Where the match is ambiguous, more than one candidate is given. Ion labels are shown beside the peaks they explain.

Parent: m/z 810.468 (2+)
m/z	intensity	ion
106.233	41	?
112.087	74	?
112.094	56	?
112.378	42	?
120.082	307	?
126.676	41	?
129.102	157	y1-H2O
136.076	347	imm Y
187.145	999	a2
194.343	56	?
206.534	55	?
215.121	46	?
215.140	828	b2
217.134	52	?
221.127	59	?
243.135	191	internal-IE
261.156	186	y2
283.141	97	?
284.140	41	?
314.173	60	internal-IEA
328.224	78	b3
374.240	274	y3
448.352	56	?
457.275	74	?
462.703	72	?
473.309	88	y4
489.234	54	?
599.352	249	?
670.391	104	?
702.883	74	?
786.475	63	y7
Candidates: {"TLIEYTIEALVLNK": "99%"}
PTMs: none; Calculated monoisotopic mass: 1618.9182 Da; Bond coverage: 6 of 13; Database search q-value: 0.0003; Source protein: Aminotransferase (TPE_1960, S6A8U4); Protein positions: 51-64; Stretches of unproven order: T1-L2, E4-I7, E8-L10, N13-K14

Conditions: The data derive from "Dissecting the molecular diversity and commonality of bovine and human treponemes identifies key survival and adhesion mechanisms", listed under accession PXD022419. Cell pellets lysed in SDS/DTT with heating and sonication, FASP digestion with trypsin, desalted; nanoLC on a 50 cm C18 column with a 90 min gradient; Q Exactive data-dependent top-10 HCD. Sample details: organism: Treponema pedis; material: cell pellet. Proteolytic enzyme: trypsin. Note that the instrument was Q Exactive.